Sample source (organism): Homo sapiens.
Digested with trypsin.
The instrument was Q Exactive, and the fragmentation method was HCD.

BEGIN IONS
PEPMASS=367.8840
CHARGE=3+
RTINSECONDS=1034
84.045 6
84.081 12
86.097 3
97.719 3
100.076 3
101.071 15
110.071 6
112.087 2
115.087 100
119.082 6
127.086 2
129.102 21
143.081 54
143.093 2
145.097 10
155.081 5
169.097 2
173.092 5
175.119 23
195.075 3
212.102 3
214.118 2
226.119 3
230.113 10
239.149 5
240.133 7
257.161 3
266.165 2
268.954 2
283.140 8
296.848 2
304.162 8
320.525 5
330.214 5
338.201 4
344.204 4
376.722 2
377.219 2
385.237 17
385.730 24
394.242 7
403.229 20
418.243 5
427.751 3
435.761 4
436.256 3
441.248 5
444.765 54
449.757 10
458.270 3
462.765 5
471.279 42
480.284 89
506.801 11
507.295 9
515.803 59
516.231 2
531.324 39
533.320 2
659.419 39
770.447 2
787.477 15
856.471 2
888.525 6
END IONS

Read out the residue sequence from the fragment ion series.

Since the precursor at m/z 367.8840 has charge 3+, its neutral mass is 1100.630 Da.

y series | from C-terminus | start H2O + H+ (19.018):
y1 175.119: +156.101 = R
y2 304.162: +129.043 = E
y3 403.229: +99.067 = V
y4 531.324: +128.095 = K
y5 659.419: +128.095 = K
y6 787.477: +128.058 = Q
y7 888.525: +101.048 = T
Going from the last y ion to the whole peptide (MH+): 213.11 = a mass that would fit G + R, or N + V

b ions read from the N-terminal end; the starting point is a proton (1.007):
b2 143.081: +142.074 = perhaps A + A
b3 214.118: +71.037 = A

Partial sequence: [gap 142.074]ATQKKVER.

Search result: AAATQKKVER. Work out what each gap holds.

AA weighs 142.074, for the gap of 142.074.
The whole peptide comes to 1100.630 Da, against 1100.630 measured.

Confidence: near certain, 99%
Labelled peaks:
* 84.045 = imm E-H2O
* 84.081 = imm K-NH3
* 101.071 = imm Q
* 112.087 = imm R-NH3
* 115.087 = a2
* 143.081 = b2
* 145.097 = AT-CO internal
* 155.081 = AT-H2O internal
* 173.092 = AT internal
* 175.119 = y1
* 212.102 = TQ-H2O internal
* 214.118 = b3
* 230.113 = TQ internal
* 257.161 = y4-H2O++
* 266.165 = y4++
* 296.848 = y7+++
* 304.162 = y2
* 320.525 = y8+++
* 330.214 = y5++
* 344.204 = y9+++
* 385.237 = y6-H2O++
* 385.730 = y6-NH3++
* 394.242 = y6++
* 403.229 = y3
* 435.761 = y7-H2O++
* 436.256 = y7-NH3++
* 444.765 = y7++
* 471.279 = y8-H2O++
* 480.284 = y8++
* 506.801 = y9-H2O++
* 507.295 = y9-NH3++
* 515.803 = y9++
* 531.324 = y4
* 659.419 = y5
* 770.447 = y6-NH3
* 787.477 = y6
* 888.525 = y7